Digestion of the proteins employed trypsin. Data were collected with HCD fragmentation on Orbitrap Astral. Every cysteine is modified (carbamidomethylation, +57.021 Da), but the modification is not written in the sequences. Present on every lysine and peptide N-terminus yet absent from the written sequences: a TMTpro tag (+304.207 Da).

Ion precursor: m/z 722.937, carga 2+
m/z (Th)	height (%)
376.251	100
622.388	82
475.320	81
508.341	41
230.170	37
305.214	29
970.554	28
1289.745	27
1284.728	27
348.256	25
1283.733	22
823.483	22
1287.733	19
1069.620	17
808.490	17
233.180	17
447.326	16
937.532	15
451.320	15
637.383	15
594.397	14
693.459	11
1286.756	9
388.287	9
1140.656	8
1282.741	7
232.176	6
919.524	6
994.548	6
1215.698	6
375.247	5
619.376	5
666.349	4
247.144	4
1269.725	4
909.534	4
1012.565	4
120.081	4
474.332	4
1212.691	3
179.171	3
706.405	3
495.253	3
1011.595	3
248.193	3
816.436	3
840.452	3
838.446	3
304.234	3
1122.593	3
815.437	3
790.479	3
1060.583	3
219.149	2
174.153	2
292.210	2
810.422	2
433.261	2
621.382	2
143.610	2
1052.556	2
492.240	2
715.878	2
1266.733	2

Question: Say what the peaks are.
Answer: imm F 120.081, internal VF-CO 219.149, internal VF 247.144, cleaved tag 305.214, a1 348.256, b1 376.251, a2 447.326, y1 451.320, b2 475.320, y2 508.341, a3 594.397, y3-H2O 619.376, b3 622.388, y3 637.383, y4-H2O 706.405, b5-H2O 790.479, b5 808.490, y5 823.483, a6 909.534, b6-H2O 919.524, b6 937.532, y6 970.554, b7 994.548, y7 1069.620

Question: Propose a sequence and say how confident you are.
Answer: AVFVSEGK (near certain, 99%)

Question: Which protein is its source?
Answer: Coronin-1A (CORO1A, P31146), residues 226 to 233.

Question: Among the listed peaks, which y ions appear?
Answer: y1, y2, y3, y5, y6 and y7.

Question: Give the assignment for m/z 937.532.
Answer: mz=937.532; ion=b6; description=the first 6 residues (AVFVSE), charge 1+

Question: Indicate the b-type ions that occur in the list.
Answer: b1, b2, b3, b5, b6 and b7.